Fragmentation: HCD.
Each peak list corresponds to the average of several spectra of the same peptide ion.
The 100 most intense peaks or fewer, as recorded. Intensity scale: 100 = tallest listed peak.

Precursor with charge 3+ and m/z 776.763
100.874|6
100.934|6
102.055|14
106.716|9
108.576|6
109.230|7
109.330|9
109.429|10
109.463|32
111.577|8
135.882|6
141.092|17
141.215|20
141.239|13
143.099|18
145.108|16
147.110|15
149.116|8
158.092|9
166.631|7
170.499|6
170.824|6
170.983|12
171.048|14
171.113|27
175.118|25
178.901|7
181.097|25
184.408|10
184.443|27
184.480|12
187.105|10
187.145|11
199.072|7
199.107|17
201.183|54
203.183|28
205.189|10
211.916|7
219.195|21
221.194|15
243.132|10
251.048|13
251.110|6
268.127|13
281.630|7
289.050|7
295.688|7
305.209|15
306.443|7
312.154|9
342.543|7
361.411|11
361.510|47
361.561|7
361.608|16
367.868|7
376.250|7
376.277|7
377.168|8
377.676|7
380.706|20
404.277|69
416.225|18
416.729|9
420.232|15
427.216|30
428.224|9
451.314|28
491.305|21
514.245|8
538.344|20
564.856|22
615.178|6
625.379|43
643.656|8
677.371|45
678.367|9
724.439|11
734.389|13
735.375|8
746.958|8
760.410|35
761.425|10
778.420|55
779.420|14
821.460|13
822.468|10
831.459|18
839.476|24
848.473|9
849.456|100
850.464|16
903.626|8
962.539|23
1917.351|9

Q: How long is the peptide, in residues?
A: A total of 17 residues.

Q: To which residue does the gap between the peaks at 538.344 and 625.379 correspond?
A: The separation is 87.035, consistent with serine (S) at residue mass 87.032.

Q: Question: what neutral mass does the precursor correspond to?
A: M = (m/z − 1.00728) × 3 = 2327.267 Da.

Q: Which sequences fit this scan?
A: [iTRAQ8plex]-VSGETAIESPTIDVSSK[iTRAQ8plex] - 99%

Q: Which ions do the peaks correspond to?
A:
y(1) 451.314
y(2) 538.344
y(3) 625.379
y(4) 724.439
y(5) 839.476
y(5)^2 420.232
b(1) 404.277
b(2) 491.305
b(4) 677.371
b(5) 778.420
b(6) 849.456
b(7) 962.539
y(5)-H2O 821.460
b(5)-H2O 760.410
b(6)-H2O 831.459
a(1) 376.277
internal IESP 427.216
E immonium 102.055
tag ion 305.209
internal IESP 13C 428.224
b(4) 13C 678.367
b(5)-H2O 13C 761.425
b(5) 13C 779.420
y(5)-H2O 13C 822.468
b(6) 13C 850.464

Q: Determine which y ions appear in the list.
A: y1, y2, y3, y4 and y5.

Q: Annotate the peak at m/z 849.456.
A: m/z 849.456: b(6), the first 6 residues (VSGETA), charge 1+.

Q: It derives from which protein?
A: UDP-D-apiose/UDP-D-xylose synthase 2 (AXS2, Q9SGE0), residues 312 to 328.